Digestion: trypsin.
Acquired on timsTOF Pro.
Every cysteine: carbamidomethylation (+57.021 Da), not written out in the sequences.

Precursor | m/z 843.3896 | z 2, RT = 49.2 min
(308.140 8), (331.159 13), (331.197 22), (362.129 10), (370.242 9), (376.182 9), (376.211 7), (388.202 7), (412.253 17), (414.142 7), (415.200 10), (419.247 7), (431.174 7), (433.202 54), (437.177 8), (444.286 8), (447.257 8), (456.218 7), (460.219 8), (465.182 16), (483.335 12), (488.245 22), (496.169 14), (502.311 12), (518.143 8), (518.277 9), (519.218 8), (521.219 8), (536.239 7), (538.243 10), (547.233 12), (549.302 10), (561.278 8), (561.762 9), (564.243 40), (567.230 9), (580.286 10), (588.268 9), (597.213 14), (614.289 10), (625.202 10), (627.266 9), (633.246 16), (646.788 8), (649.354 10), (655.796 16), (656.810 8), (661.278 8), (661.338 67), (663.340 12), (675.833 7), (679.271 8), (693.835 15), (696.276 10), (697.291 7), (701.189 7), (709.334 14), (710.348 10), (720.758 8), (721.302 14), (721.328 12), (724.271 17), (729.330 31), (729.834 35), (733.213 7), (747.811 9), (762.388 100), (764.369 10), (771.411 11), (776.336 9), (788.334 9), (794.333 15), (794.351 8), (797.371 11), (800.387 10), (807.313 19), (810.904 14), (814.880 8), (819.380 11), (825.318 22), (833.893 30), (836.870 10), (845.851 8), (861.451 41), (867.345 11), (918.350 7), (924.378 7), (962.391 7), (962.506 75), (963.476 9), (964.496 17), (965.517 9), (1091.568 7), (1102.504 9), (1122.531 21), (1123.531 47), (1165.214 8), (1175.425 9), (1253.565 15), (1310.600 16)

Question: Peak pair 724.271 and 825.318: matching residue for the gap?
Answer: Taking the difference yields 101.047, in agreement with threonine (T), residue mass 101.048.

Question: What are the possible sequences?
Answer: VEFGMCTVTCGIGVR
How sure: 99%

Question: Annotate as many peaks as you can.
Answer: 762.388 [y7] | 962.506 [y9] | 661.338 [y6] | 433.202 [b4] | 861.451 [y8] | 564.243 [b5] | 729.834 [y13++ isotope] | 729.330 [y13++] | 825.318 [b7] | 1122.531 [y10] | 807.313 [b7-H2O] | 724.271 [b6] | 1310.600 [y12] | 655.796 [y12++] | 1253.565 [y11] | 696.276 [a6] | 561.762 [y10++] | 376.182 [b3] | 646.788 [y12-H2O++] | 444.286 [y4] | 924.378 [b8]

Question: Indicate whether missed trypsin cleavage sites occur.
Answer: None.

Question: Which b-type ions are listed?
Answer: b3, b4, b5, b6, b7 and b8.

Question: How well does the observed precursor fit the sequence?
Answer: The m/z calculates to 843.3940, so the error is -5.3 ppm.